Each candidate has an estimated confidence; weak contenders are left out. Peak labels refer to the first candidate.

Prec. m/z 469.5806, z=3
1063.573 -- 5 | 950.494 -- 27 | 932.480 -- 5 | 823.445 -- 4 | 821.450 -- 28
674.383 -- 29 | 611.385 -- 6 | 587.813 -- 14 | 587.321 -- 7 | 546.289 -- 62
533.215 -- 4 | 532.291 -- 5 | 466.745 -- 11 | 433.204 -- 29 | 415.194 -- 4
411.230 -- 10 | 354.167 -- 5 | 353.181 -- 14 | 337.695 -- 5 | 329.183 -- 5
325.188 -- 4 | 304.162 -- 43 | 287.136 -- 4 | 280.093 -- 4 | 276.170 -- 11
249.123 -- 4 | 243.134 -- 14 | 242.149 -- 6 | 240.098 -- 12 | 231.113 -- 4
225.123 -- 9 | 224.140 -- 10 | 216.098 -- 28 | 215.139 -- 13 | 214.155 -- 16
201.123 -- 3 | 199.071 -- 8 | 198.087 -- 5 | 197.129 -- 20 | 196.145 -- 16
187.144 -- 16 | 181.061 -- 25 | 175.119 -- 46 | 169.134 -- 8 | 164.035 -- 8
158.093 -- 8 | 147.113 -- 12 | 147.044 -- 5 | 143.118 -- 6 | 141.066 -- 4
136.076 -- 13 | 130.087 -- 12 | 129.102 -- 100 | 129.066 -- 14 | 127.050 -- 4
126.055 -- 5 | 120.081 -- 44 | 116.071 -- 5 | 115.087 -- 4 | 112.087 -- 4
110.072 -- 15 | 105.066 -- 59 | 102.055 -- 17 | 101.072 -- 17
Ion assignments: {"y_1": 175.119, "y_2": 304.162, "y_3": 433.204, "y_4": 546.289, "y_5": 674.383, "y_5++": 337.695, "y_6": 821.450, "y_6++": 411.230, "y_7": 950.494, "y_8": 1063.573, "y_8++": 532.291, "b_2": 216.098, "y_1-NH3": 158.093, "y_2-NH3": 287.136, "y_3-H2O": 415.194, "y_5-NH3++": 329.183, "y_7-H2O": 932.480, "y_7-H2O++": 466.745, "y_9-H2O++": 587.321, "y_9-NH3++": 587.813, "b_2-H2O": 198.087, "b_2-NH3": 199.071, "int(QL-CO)": 214.155, "int(LE-CO)": 215.139, "int(LE-H2O)": 225.123, "int(QL)": 242.149, "int(LE)": 243.134, "int(FK)": 276.170, "immonium Q": 101.072, "immonium E": 102.055, "immonium R-NH3": 112.087, "immonium F": 120.081}
Possible identities:
1. SQQLEFKLEER - 99%
Cleavages seen: 9 of 10; Protein match: Nesprin-2 (SYNE2, Q8WXH0); Residues: 2826-2836; Taxon: Homo sapiens; Observed mass: 1405.720 Da

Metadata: The sample material stems from Homo sapiens. Sample conditions: material: peripheral blood mononuclear cells; treatment: untreated control; extract: nuclear proteins; method: Q Exactive LC-MS/MS. Digestion: trypsin. Precursor fragmentation: HCD.